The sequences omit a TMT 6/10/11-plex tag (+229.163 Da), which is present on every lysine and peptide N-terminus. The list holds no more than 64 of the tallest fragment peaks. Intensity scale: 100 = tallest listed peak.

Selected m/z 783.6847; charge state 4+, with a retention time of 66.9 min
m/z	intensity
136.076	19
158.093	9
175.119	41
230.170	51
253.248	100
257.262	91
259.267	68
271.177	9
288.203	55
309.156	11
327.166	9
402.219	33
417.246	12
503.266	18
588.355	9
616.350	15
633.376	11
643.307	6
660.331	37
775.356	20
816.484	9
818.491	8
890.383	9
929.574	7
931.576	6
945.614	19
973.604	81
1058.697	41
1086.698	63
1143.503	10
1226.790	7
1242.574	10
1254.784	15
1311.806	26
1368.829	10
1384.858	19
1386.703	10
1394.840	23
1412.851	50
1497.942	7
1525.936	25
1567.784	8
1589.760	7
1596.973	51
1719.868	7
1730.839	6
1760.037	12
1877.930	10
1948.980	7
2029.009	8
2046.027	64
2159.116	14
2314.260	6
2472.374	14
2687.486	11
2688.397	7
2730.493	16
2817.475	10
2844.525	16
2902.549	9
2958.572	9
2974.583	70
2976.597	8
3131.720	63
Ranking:
1. GDTIKLPAGTIAYLVNRDDNEELR - almost certain, 99%
Mods: only the fixed ones
Monoisotopic mass: 3130.7028 Da
Error: +2.2 ppm
Bond coverage: 18 of 23
Observed mass: 3130.710 Da
Order taken from the database: G1-D2, L14-R17, N20-E21
Marked peaks: 973.604 [b5], 2046.027 [y18], 1086.698 [b6], 3131.720 [prec], 288.203 [y2], 230.170 [tag ion], 1596.973 [b12], 1412.851 [b10], 175.119 [y1], 1058.697 [a6], 660.331 [y5], 402.219 [b2], 1311.806 [b9], 1525.936 [b11], 1394.840 [b10-H2O], 775.356 [y6], 945.614 [a5], 1384.858 [a10], 136.076 [Imm-Y], 503.266 [b3], 2730.493 [y22], 2844.525 [b22], 616.350 [b4], 1254.784 [b8], 2159.116 [y19], 2472.374 [b19], 1760.037 [b13], 417.246 [y3], 1242.574 [y10-NH3], 1143.503 [y9-NH3], 1877.930 [y16], 588.355 [a4], 271.177 [y2-NH3], 327.166 [int. PAGT], 158.093 [y1-NH3], 890.383 [y7], 2029.009 [y18-NH3], 1719.868 [y14], 1497.942 [a11], 1589.760 [y13-NH3], 1948.980 [y17], 1226.790 [a8], 643.307 [y5-NH3]

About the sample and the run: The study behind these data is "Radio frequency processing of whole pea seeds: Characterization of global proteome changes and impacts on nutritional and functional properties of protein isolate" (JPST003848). Organism of origin: Lathyrus oleraceus subsp. oleraceus. Sample details: material: seed protein isolate. Protein digestion was performed with trypsin. Mass spectrometer: Q Exactive.